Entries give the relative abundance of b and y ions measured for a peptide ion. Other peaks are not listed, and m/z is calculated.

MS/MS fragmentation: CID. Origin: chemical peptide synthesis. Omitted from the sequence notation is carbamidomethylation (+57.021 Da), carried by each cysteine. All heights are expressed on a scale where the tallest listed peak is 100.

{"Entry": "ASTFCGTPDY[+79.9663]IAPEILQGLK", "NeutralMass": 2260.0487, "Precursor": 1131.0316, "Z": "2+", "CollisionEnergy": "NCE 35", "ions": [[317.218,1,"y3"],[445.277,6,"y4"],[541.334,5,"y10(2+)"],[558.361,10,"y5"],[567.223,4,"b5"],[624.245,3,"b6"],[662.849,3,"y11(2+)"],[671.445,11,"y6"],[725.292,3,"b7"],[768.889,8,"y13(2+)"],[800.488,2,"y7"],[822.345,3,"b8"],[847.924,3,"y15(2+)"],[897.540,95,"y8"],[927.939,9,"y16(2+)"],[937.372,5,"b9"],[968.578,43,"y9"],[1001.473,18,"y17(2+)"],[1051.997,6,"y18(2+)"],[1081.662,34,"y10"],[1095.513,4,"y19(2+)"],[1180.402,3,"b10"],[1293.486,18,"b11"],[1324.691,10,"y11"],[1364.523,27,"b12"],[1439.718,6,"y12"],[1536.771,100,"y13"],[1590.618,4,"b14"],[1637.819,9,"y14"],[1694.840,18,"y15"],[1703.702,6,"b15"],[1816.786,3,"b16"],[1854.871,2,"y16"],[1944.845,2,"b17"]]}

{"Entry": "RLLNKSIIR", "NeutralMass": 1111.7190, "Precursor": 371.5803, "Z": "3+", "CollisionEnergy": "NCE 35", "ions": [[175.119,9,"y1"],[201.147,12,"y3(2+)"],[244.663,5,"y4(2+)"],[270.192,7,"b2"],[288.203,27,"y2"],[308.711,5,"y5(2+)"],[313.211,11,"b5(2+)"],[356.727,24,"b6(2+)"],[365.732,100,"y6(2+)"],[383.277,21,"b3"],[401.287,26,"y3"],[413.269,2,"b7(2+)"],[469.811,2,"b8(2+)"],[488.319,46,"y4"],[497.319,21,"b4"],[616.414,2,"y5"],[625.414,16,"b5"]]}

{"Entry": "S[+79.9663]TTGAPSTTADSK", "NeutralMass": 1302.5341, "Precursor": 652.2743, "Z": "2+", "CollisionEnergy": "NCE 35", "ions": [[234.145,2,"y2"],[269.053,2,"b2"],[349.172,2,"y3"],[370.101,2,"b3"],[420.209,3,"y4"],[427.122,3,"b4"],[498.160,24,"b5"],[518.251,5,"y11(2+)"],[521.257,4,"y5"],[595.212,3,"b6"],[622.304,3,"y6"],[682.244,1,"b7"],[806.389,100,"y8"],[877.426,7,"y9"],[934.448,13,"y10"],[1035.495,3,"y11"],[1070.404,3,"b11"],[1157.436,1,"b12"]]}

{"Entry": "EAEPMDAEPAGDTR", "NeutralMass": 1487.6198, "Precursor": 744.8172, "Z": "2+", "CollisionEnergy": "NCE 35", "ions": [[330.130,10,"b3"],[373.177,2,"y7(2+)"],[448.215,4,"y4"],[519.252,1,"y5"],[558.223,3,"b5"],[580.256,100,"y11(2+)"],[616.305,62,"y6"],[644.777,18,"y12(2+)"],[673.250,8,"b6"],[680.296,2,"y13(2+)"],[816.385,16,"y8"],[873.329,26,"b8"],[931.412,16,"y9"],[1041.419,3,"b10"],[1062.452,2,"y10"],[1159.505,43,"y11"]]}

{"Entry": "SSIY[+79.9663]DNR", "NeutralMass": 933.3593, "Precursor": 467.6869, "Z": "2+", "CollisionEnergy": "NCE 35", "ions": [[175.071,9,"b2"],[288.155,3,"b3"],[289.162,40,"y2"],[380.655,100,"y5(2+)"],[404.189,9,"y3"],[424.171,15,"y6(2+)"],[531.185,7,"b4"],[646.212,28,"b5"],[647.219,77,"y4"],[760.303,27,"y5"]]}

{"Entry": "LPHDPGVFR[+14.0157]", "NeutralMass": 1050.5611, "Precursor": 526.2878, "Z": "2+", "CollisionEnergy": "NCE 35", "ions": [[348.203,1,"b3"],[421.219,100,"y7(2+)"],[463.230,5,"b4"],[469.746,9,"y8(2+)"],[589.346,18,"y5"],[704.373,4,"y6"],[841.432,3,"y7"]]}

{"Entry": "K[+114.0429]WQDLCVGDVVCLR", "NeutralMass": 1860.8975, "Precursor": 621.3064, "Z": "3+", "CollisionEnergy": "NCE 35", "ions": [[215.116,1,"b2(2+)"],[224.620,1,"y3(2+)"],[274.155,2,"y4(2+)"],[279.145,1,"b3(2+)"],[288.203,6,"y2"],[323.689,3,"y5(2+)"],[381.202,3,"y6(2+)"],[393.201,4,"b5(2+)"],[409.713,6,"y7(2+)"],[429.224,8,"b2"],[448.234,42,"y3"],[459.247,17,"y8(2+)"],[473.216,21,"b6(2+)"],[522.750,42,"b7(2+)"],[539.263,19,"y9(2+)"],[547.302,100,"y4"],[551.261,15,"b8(2+)"],[557.283,16,"b3"],[595.805,10,"y10(2+)"],[608.774,42,"b9(2+)"],[646.370,13,"y5"],[653.318,5,"y11(2+)"],[658.309,62,"b10(2+)"],[672.310,4,"b4"],[707.843,39,"b11(2+)"],[717.347,8,"y12(2+)"],[761.397,25,"y6"],[785.394,16,"b5"],[787.858,9,"b12(2+)"],[810.387,18,"y13(2+)"],[818.419,71,"y7"],[844.400,19,"b13(2+)"],[917.487,12,"y8"],[945.425,14,"b6"],[1044.493,6,"b7"],[1077.518,2,"y9"],[1101.515,2,"b8"],[1216.542,2,"b9"],[1315.610,1,"b10"]]}

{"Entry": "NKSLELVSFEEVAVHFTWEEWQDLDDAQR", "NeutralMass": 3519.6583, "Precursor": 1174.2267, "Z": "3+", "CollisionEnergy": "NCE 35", "ions": [[359.180,2,"y6(2+)"],[374.215,6,"y3"],[436.248,1,"b8(2+)"],[443.261,4,"b4"],[480.723,2,"y8(2+)"],[489.242,9,"y4"],[509.782,11,"b9(2+)"],[572.304,8,"b5"],[574.303,2,"b10(2+)"],[604.269,12,"y5"],[638.284,2,"y10(2+)"],[638.825,5,"b11(2+)"],[685.388,9,"b6"],[688.359,4,"b12(2+)"],[702.805,4,"y11(2+)"],[717.353,15,"y6"],[723.877,11,"b13(2+)"],[773.412,5,"b14(2+)"],[784.456,17,"b7"],[832.380,15,"y7"],[841.941,8,"b15(2+)"],[846.368,10,"y13(2+)"],[871.488,21,"b8"],[915.475,7,"b16(2+)"],[919.903,5,"y14(2+)"],[960.438,17,"y8"],[965.999,8,"b17(2+)"],[988.432,13,"y15(2+)"],[1018.557,12,"b9"],[1037.966,10,"y16(2+)"],[1059.039,7,"b18(2+)"],[1073.485,24,"y17(2+)"],[1123.019,9,"y18(2+)"],[1123.560,23,"b19(2+)"],[1146.517,100,"y9"],[1147.599,48,"b10"],[1187.540,4,"y19(2+)"],[1252.062,34,"y20(2+)"],[1275.560,19,"y10"],[1276.642,12,"b11"],[1281.121,19,"b21(2+)"],[1325.596,22,"y21(2+)"],[1345.150,23,"b22(2+)"],[1369.112,82,"y22(2+)"],[1375.710,16,"b12"],[1402.664,25,"b23(2+)"],[1404.603,14,"y11"],[1418.646,41,"y23(2+)"],[1446.747,16,"b13"],[1459.206,17,"b24(2+)"],[1475.188,22,"y24(2+)"],[1516.719,20,"b25(2+)"],[1539.709,35,"y25(2+)"],[1545.816,12,"b14"],[1574.233,21,"b26(2+)"],[1590.682,15,"y12"],[1596.251,30,"y26(2+)"],[1609.751,4,"b27(2+)"],[1639.767,88,"y27(2+)"],[1673.781,11,"b28(2+)"],[1682.875,5,"b15"],[1691.730,17,"y13"],[1703.815,3,"y28(2+)"],[1829.943,2,"b16"],[1838.798,13,"y14"],[1975.857,8,"y15"]]}

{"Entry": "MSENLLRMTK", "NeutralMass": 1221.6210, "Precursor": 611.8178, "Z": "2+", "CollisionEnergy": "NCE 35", "ions": [[219.080,7,"b2"],[248.160,13,"y2"],[324.697,8,"y5(2+)"],[348.122,5,"b3"],[379.201,22,"y3"],[381.239,2,"y6(2+)"],[422.721,10,"b7(2+)"],[438.260,28,"y7(2+)"],[462.165,12,"b4"],[488.241,5,"b8(2+)"],[502.781,34,"y8(2+)"],[535.302,62,"y4"],[538.765,10,"b9(2+)"],[546.298,66,"y9(2+)"],[575.249,23,"b5"],[648.386,100,"y5"],[688.333,5,"b6"],[761.470,34,"y6"],[844.435,51,"b7"],[875.513,58,"y7"],[975.475,37,"b8"],[1004.556,28,"y8"],[1076.523,80,"b9"],[1091.588,23,"y9"]]}